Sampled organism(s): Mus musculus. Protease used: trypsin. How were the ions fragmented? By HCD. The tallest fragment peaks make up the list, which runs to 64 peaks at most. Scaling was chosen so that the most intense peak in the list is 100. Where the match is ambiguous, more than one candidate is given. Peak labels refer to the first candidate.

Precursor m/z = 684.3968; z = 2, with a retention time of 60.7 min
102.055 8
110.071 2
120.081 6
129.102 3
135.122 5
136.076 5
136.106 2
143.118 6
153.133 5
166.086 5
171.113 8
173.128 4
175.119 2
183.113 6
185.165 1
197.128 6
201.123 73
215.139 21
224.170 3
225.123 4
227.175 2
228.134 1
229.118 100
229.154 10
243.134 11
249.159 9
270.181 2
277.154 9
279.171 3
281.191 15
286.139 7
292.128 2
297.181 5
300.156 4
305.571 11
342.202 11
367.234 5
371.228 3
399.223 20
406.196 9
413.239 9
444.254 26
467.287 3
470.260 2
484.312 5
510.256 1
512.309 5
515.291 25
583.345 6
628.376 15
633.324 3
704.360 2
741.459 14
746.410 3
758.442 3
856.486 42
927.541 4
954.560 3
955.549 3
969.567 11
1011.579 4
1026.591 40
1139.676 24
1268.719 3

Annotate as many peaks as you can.
229.118  b2
201.123  a2
856.486  y8
1026.591  y10
444.254  y4
515.291  y5
1139.676  y11
215.139  int EL-CO
399.223  b4
281.191  y3
628.376  y6
741.459  y7
243.134  int EL
969.567  y9
342.202  b3
413.239  int ELGI
171.113  int LG
102.055  imm E
286.139  int GID
143.118  int LG-CO
512.309  b5
136.076  imm Y
484.312  a5
135.122  y1-H2O
153.133  y1
300.156  int ELG
225.123  int EL-H2O
1268.719  y12
224.170  y2
371.228  a4
136.106  y1-NH3
292.128  int AYG
227.175  int LL

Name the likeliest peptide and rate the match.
{"VELGIDLLAYGAK(+6)": "99%"}

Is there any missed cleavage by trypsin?
It has none.

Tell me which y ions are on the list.
y1, y2, y3, y4, y5, y6, y7, y8, y9, y10, y11 and y12.

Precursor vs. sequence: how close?
The calculated m/z is 684.3974, so the error is -0.9 ppm.

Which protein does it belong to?
Myozenin-1 (Myoz1, Q9JK37), residues 197 to 209.